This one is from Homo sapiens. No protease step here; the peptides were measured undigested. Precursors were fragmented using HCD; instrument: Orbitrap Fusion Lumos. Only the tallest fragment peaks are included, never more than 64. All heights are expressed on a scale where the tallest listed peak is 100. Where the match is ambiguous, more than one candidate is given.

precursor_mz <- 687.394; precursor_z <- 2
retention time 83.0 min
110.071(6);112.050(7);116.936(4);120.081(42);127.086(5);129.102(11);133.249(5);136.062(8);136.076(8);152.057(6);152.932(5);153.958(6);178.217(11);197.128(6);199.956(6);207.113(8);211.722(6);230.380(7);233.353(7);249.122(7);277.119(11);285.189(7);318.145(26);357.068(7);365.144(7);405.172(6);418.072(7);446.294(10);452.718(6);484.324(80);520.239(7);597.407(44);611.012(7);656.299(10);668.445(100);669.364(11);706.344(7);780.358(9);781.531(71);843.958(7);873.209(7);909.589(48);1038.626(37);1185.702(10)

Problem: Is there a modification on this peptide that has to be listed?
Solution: None to report.

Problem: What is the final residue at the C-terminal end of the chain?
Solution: Residue: arginine (R).

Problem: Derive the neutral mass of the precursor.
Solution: Multiplying (m/z − 1.00728) by 2 gives a neutral mass of 1372.773 Da.

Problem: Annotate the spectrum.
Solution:
ion	m/z
y(4)	484.32
y(5)	597.41
y(6)	668.45
y(7)	781.53
y(8)	909.59
y(9)	1038.63
y(10)	1185.70
b(6)	706.34
b(3)-H2O	318.15
internal PV	197.13
internal FE-CO	249.12
internal FE	277.12
imm. F	120.08

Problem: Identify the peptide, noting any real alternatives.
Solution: TSFEQLALPVLR - 99%

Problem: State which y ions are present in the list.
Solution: y4, y5, y6, y7, y8, y9 and y10.

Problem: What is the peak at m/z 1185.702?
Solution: The peak at m/z 1185.702 comes from y(10), that is, the last 10 residues (FEQLALPVLR), charge 1+.

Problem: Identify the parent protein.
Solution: Cancer-related nucleoside-triphosphatase (NTPCR, Q9BSD7), residues 86 to 97.